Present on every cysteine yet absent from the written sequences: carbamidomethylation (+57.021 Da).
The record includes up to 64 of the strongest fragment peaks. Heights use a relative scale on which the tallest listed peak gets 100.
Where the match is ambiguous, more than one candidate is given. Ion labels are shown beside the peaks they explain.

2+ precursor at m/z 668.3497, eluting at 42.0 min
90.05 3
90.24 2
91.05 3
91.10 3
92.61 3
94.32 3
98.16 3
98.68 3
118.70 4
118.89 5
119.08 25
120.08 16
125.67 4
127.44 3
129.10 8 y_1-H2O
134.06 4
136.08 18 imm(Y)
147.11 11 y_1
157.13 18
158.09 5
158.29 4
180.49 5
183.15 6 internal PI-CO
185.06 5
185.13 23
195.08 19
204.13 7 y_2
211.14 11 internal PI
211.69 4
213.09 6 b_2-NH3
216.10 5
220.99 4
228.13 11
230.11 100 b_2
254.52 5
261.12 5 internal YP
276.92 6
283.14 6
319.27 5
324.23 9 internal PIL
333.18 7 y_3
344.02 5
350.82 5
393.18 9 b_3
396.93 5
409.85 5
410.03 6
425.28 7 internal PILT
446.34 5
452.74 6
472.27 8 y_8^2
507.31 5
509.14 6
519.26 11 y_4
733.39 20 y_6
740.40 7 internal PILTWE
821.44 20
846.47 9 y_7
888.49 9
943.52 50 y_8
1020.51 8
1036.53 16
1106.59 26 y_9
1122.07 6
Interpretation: TQYPILTWEGK [near certain, 99%]
Modified residues: none
Intensity explained: 52%
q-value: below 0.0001
Order taken from the database: T1-Q2, L6-T7

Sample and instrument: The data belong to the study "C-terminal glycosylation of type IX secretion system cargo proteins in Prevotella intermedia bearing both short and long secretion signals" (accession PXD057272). Sampled organism(s): Prevotella intermedia ATCC 25611 = DSM 20706. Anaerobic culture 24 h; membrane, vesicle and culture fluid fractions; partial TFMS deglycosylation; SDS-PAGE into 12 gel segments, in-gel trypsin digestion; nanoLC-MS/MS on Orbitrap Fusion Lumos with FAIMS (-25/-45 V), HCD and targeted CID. Experimental condition: strain: ATCC 25611; medium: brain-heart infusion and tryptic soy broth with hemin, vitamin K and cysteine; time: 24 h growth. Digestion of the proteins employed trypsin. MS instrument: Orbitrap Fusion Lumos.